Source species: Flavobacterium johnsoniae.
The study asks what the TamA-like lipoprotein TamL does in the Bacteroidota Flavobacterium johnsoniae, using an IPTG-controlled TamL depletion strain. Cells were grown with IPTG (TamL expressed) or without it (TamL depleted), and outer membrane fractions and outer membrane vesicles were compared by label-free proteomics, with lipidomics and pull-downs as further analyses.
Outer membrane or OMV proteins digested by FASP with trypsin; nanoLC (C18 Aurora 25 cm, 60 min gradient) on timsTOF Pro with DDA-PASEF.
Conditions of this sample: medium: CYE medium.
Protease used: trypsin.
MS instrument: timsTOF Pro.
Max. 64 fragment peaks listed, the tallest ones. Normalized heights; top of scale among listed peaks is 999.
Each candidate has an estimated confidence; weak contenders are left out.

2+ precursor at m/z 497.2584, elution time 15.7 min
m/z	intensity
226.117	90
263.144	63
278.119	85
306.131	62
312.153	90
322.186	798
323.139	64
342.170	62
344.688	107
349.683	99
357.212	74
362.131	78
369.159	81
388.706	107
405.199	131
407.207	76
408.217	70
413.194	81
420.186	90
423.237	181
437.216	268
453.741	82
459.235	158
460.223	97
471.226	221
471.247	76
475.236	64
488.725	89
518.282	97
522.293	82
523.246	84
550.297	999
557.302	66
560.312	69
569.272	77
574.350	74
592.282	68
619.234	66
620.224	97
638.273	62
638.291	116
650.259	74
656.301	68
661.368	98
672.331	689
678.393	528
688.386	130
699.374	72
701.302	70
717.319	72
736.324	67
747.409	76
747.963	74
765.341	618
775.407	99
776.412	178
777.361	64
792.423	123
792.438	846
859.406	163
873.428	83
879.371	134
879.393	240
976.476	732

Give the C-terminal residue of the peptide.
R, arginine.

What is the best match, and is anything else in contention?
SNNKLDFR, 99%

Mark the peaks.
322.19 is y2, 357.21 is internal-KLD, 420.19 is y3-NH3, 437.22 is y3, 453.74 is y7++, 550.30 is y4, 557.30 is b5, 661.37 is y5-NH3, 672.33 is b6, 678.39 is y5, 775.41 is y6-NH3, 792.44 is y6
Apparently also in the isolation window: LNSC(+57.02)LEEK/2 at m/z 496.74, with 405.20 is y3, 518.28 is y4, 717.32 is b6, 765.34 is y6